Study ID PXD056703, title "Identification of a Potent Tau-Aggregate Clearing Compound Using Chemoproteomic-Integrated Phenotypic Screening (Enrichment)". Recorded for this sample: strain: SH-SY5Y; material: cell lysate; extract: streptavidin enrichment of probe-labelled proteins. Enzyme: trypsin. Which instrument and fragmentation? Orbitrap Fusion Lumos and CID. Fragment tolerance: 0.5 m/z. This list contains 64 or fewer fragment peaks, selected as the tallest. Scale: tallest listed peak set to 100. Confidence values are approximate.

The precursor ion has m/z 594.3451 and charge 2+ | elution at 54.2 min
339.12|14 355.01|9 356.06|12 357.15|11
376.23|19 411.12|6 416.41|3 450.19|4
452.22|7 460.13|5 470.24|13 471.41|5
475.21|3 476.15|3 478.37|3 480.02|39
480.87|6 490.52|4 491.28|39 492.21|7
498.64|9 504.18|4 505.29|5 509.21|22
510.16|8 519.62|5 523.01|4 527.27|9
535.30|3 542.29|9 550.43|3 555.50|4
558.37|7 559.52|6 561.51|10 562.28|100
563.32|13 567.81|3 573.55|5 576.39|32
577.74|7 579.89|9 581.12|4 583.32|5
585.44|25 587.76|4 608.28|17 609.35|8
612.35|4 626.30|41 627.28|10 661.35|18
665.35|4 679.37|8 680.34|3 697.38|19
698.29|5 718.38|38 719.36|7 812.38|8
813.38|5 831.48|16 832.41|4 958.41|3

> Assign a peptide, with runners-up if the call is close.
EVQLGVADK(tmt)
Assignment confidence: 0.99

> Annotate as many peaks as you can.
339.12 -> b3-18, 357.15 -> b3, 376.23 -> y1, 452.22 -> b4-18, 470.24 -> b4, 471.41 -> b4 13C, 480.02 -> y7^2, 491.28 -> y2, 492.21 -> y2 13C, 509.21 -> b5-18, 527.27 -> b5, 562.28 -> y3, 563.32 -> y3 13C, 585.44 -> precursor-18^2, 608.28 -> b6-18, 626.30 -> b6, 627.28 -> b6 13C, 661.35 -> y4, 679.37 -> b7-18, 697.38 -> b7, 698.29 -> b7 13C, 718.38 -> y5, 719.36 -> y5 13C, 812.38 -> b8, 831.48 -> y6, 832.41 -> y6 13C